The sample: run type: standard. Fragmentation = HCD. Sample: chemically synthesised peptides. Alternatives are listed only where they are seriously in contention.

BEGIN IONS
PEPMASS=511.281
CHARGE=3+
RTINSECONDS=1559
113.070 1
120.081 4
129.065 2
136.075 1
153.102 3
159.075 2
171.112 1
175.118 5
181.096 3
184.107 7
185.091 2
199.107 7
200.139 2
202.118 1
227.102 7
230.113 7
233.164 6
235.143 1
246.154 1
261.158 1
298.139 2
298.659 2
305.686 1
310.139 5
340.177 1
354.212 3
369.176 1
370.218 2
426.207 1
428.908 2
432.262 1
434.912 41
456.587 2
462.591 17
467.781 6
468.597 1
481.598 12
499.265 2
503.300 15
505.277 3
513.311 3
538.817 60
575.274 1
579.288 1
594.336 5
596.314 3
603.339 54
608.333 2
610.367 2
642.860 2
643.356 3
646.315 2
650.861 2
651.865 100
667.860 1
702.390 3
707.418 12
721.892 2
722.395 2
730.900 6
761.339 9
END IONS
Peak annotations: b2 129.065 | int(GT) 159.075 | int(GL) 171.112 | y1 175.118 | int(TP-H2O) 181.096 | int(TP) 199.107 | a3 202.118 | int(PE) 227.102 | b3 230.113 | y2 246.154 | int(PEA) 298.139 | y6 2+ 305.686 | y7 2+ 354.212 | int(PEAA) 369.176 | int(AAAR) 370.218 | y8 2+ 432.262 | y13 3+ 434.912 | y9 2+ 467.781 | y14 3+ 468.597 | y10 2+ 503.300 | precursor-H2O 3+ 505.277 | y5 513.311 | y11 2+ 538.817 | y12-H2O 2+ 594.336 | int(PEAAAR) 596.314 | y12 2+ 603.339 | y6 610.367 | y13-H2O 2+ 642.860 | y13-NH3 2+ 643.356 | y13 2+ 651.865 | y14 2+ 702.390 | y7 707.418 | y15-H2O 2+ 721.892 | y15-H2O 2+ 13C 722.395 | y15 2+ 730.900
Best match: AGTPEAAARPPPGLAR [0.99]
Mods: none
Molecular formula: C66H110N22O20
Bond coverage: 13 of 15
Observed mass: 1530.821 Da